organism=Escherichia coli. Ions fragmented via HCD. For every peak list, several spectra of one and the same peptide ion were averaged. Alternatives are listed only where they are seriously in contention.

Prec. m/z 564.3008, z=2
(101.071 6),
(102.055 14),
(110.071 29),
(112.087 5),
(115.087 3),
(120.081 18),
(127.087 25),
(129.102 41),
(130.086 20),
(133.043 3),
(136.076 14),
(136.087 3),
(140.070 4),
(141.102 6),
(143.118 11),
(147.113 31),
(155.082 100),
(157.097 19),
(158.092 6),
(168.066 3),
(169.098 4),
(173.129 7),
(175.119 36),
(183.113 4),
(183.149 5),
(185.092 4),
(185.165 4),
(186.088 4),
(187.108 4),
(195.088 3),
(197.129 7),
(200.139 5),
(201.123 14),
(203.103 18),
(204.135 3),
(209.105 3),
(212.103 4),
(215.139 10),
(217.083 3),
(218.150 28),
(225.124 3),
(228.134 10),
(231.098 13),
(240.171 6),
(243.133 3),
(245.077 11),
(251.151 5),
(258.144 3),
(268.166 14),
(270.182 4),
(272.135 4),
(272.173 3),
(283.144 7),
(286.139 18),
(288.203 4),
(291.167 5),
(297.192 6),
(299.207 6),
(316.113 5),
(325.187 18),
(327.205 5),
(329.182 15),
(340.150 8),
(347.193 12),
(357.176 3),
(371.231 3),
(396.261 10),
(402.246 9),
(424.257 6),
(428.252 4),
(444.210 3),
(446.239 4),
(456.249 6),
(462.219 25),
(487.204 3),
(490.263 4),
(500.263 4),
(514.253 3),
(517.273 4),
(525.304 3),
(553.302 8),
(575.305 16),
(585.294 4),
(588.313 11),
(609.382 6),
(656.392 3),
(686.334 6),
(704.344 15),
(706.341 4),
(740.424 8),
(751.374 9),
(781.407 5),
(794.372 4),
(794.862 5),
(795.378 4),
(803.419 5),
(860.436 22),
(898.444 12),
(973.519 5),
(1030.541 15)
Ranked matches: {"PGLGVEIDEAK": "almost certain"}
Modified residues: none
Formula: C49H82N12O18
Share of listed intensity explained: 60%
Backbone bonds with an ion: 10 of 10
Protein's organism: Escherichia coli
Order not fixed by the main ion series: none
Annotation: 147.113 is y1; 218.150 is y2; 347.193 is y3; 462.219 is y4; 575.305 is y5; 704.344 is y6; 803.419 is y7; 860.436 is y8; 973.519 is y9; 1030.541 is y10; 155.082 is b2; 268.166 is b3; 325.187 is b4; 424.257 is b5; 553.302 is b6; 781.407 is b8; 129.102 is y1-H2O; 130.086 is y1-NH3; 200.139 is y2-H2O; 201.123 is y2-NH3; 329.182 is y3-H2O; 444.210 is y4-H2O; 686.334 is y6-H2O; 127.087 is a2; 240.171 is a3; 297.192 is a4; 396.261 is a5; 525.304 is a6; 157.097 is int. GV; 215.139 is int. EI-CO; 217.083 is int. DE-CO; 225.124 is int. EI-H2O; 228.134 is int. GLG; 243.133 is int. EI; 245.077 is int. DE; 270.182 is int. LGV; 286.139 is int. GVE; 316.113 is int. DEA; 327.205 is int. GLGV; 487.204 is int. EIDE; 102.055 is Imm-E